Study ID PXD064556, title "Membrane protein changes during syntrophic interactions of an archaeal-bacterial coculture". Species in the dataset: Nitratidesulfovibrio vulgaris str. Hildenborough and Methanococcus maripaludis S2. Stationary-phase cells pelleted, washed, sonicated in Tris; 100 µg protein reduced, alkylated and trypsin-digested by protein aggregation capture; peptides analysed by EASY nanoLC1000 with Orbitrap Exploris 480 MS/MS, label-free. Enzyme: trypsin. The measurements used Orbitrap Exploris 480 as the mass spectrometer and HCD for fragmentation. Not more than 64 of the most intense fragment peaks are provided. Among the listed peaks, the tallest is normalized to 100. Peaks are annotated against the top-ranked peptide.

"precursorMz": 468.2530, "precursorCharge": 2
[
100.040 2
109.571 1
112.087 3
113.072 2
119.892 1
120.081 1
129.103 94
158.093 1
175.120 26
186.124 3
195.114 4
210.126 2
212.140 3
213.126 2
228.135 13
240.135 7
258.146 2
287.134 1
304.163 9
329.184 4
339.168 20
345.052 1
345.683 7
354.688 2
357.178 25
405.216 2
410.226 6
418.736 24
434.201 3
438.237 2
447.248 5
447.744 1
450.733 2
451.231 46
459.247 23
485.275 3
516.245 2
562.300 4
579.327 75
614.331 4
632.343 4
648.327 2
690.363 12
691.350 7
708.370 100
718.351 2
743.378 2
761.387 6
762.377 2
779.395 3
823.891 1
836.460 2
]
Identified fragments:
175.120,y1+ +R
304.163,y2+ +E
451.231,y3+ +F
579.327,y4+ +K
708.370,y5+ +E
354.688,y5++
836.460,y6+ +K
418.736,y6++
100.040,b1+ +[Acetyl]-G
228.135,b2+ +K
357.178,b3+ +E
485.275,b4+ +K
632.343,b5+ +F
761.387,b6+ +E
158.093,y1-NH3+
287.134,y2-NH3+
434.201,y3-NH3+
562.300,y4-NH3+
690.363,y5-H2O+
691.350,y5-NH3+
345.683,y5-H2O++
410.226,y6-NH3++
210.126,b2-H2O+
339.168,b3-H2O+
614.331,b5-H2O+
743.378,b6-H2O+
329.184,a3+
459.247,parent-H2O++
240.135,internal KE-H2O
258.146,internal KE
405.216,internal EKF
112.087,immonium R-NH3
120.081,immonium F
Possible sequences:
1. [Acetyl]-GKEKFER (0.95)
Formula: C41H66N12O13
Error: +4.5 ppm
Share of listed intensity explained: 77%
Backbone bonds with an ion: 6 of 6
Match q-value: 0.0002
Species: Nitratidesulfovibrio vulgaris